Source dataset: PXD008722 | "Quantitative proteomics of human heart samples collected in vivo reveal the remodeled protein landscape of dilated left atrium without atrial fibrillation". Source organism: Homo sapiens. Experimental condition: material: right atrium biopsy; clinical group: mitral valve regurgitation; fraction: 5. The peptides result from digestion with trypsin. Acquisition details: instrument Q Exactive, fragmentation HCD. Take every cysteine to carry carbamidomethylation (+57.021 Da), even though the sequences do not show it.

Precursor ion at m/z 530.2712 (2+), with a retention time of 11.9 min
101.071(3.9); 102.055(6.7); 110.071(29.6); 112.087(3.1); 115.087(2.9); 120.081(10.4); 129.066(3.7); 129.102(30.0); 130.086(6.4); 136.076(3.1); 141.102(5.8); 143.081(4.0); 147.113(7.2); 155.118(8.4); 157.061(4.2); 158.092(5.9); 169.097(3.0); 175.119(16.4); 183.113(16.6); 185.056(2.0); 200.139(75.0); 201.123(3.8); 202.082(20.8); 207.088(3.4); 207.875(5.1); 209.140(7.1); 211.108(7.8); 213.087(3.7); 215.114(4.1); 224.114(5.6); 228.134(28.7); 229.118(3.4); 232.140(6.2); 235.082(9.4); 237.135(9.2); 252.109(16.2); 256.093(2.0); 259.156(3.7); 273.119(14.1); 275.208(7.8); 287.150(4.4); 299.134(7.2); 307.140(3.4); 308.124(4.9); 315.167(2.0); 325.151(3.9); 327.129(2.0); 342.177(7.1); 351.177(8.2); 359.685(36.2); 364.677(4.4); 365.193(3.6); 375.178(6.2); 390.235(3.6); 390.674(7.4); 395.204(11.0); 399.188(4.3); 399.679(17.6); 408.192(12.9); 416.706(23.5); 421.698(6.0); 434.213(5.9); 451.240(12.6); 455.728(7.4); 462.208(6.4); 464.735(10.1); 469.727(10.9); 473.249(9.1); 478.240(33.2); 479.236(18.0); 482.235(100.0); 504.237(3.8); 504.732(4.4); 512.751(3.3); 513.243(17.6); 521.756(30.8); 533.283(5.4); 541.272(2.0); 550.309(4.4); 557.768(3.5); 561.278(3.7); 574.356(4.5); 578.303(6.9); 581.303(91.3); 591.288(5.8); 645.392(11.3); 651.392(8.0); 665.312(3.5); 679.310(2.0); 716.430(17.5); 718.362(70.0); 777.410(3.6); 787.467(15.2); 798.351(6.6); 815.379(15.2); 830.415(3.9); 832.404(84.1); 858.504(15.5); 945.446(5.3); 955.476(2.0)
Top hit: NLNHVSYGR
Posterior probability: 99%
Elemental formula: C45H70N16O14
Theoretical neutral mass: 1058.5257 Da
Intensity explained: 64%
Cleavages seen: 8 of 8
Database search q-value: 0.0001
Precursor neutral mass: 1058.528 Da
Matched peaks:
482.24,y4
581.30,y5
832.40,y7
200.14,a2
718.36,y6
359.69,y6²⁺
521.76,prec-NH3²⁺
110.07,imm(H)
228.13,b2
416.71,y7²⁺
479.24,b4
175.12,y1
252.11,int(NH)
815.38,y7-NH3
408.19,y7-NH3²⁺
451.24,a4
395.20,y3
464.74,y8-NH3²⁺
237.14,int(HV)
473.25,y8²⁺
351.18,int(NHV)
211.11,b2-NH3
209.14,int(HV-CO)
342.18,b3
578.30,b5
462.21,b4-NH3
232.14,y2
158.09,y1-NH3
434.21,b8-H2O²⁺
224.11,int(NH-CO)
308.12,int(SYG)
550.31,a5
215.11,y2-NH3
325.15,b3-NH3
561.28,b5-NH3
365.19,int(LNH)
136.08,imm(Y)
112.09,imm(R-NH3)
Probably mixed in: SNAAAAALDKK/2 at m/z 530.29, with y1 147.11, b2 202.08, b3 273.12, y2 275.21, y3 390.24, y5 574.36, y6 645.39, y7 716.43, y8 787.47, y9 858.50